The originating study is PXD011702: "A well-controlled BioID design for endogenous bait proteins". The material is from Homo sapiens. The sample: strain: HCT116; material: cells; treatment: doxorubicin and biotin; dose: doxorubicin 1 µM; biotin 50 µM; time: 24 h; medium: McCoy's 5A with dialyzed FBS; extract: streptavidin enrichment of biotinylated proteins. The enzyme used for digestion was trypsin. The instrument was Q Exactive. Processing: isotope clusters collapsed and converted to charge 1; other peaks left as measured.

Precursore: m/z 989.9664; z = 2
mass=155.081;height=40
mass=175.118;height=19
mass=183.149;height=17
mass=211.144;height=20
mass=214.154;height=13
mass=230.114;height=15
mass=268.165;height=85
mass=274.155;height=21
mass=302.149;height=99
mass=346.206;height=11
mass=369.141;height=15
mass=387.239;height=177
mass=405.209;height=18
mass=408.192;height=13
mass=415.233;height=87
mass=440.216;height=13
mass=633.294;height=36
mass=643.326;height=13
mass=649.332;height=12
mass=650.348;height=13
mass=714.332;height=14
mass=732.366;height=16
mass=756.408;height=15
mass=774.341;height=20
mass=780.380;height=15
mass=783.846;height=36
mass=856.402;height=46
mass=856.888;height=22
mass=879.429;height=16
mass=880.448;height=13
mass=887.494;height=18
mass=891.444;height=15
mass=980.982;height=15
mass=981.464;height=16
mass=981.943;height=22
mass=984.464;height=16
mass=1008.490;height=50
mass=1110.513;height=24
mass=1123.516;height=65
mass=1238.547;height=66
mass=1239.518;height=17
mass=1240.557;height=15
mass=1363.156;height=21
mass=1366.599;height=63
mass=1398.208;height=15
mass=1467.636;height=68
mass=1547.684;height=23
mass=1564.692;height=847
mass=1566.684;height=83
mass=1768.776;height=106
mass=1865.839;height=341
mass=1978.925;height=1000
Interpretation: LPGFPTQDDEVMMLTER
How sure: 99%
Mods: none
Chemical formula: C85H135N21O29S2
Precursor error: +0.3 ppm
Bond coverage: 14 of 16
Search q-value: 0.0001
Measured neutral mass: 1977.918 Da
Order not fixed by the main ion series: M13-L14, T15-E16
Assignments:
- precursor, 1978.93
- y13, 1564.69
- y16, 1865.84
- a4, 387.24
- y15, 1768.78
- PGF internal, 302.15
- b4, 415.23
- b3, 268.17
- y12, 1467.64
- y10, 1238.55
- y9, 1123.52
- y11, 1366.60
- y8, 1008.49
- y14++, 856.40
- PG internal, 155.08
- y13-NH3, 1547.68
- y13-NH3++, 774.34
- b2, 211.14
- y1, 175.12
- y3, 405.21
- a2, 183.15
- y7, 879.43
- precursor-NH3++, 981.46
- TQ internal, 230.11
- y6, 780.38
- y5, 649.33